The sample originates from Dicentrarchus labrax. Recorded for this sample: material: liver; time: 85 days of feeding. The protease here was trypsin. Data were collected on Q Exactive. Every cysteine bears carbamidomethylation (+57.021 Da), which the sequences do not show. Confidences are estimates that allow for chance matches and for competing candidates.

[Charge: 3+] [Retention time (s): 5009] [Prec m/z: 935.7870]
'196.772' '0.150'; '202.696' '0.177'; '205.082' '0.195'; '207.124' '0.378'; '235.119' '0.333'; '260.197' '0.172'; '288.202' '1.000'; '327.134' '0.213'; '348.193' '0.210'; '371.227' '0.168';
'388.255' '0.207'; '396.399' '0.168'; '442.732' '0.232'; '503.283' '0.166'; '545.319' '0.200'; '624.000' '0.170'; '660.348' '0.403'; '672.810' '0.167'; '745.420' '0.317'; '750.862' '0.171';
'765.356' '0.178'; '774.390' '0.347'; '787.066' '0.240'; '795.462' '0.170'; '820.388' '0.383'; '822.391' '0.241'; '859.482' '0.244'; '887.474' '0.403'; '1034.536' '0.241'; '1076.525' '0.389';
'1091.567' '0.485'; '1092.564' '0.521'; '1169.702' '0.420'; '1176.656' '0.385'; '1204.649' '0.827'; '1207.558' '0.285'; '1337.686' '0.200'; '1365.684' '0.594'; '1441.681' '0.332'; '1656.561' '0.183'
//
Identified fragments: 260.197: y_2 +LK | 388.255: y_3 +Q | 503.283: y_4 +D | 745.420: y_6 +NK | 1076.525: y_9 +TDD | 1207.558: y_10 +M | 672.810: y_11²⁺ +H | 1441.681: y_12 +P | 545.319: b_4 | 660.348: b_5 +D | 774.390: b_6 +N | 887.474: b_7 +I | 1034.536: b_8 +F | 1091.567: b_9 +G | 1204.649: b_10 +I | 371.227: y_3-NH3 | 859.482: a_7 | 1176.656: a_10 | 207.124: PH-CO internal | 235.119: PH internal | 1092.564: b_9 iso1
Candidates, best first:
1. RFIQDNIFGICPHMTDDNKDQLK [almost certain]
PTMs: only the fixed ones
Elemental formula: C121H189N35O38S2
Intensity explained: 57%
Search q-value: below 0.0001
Measured neutral mass: 2804.339 Da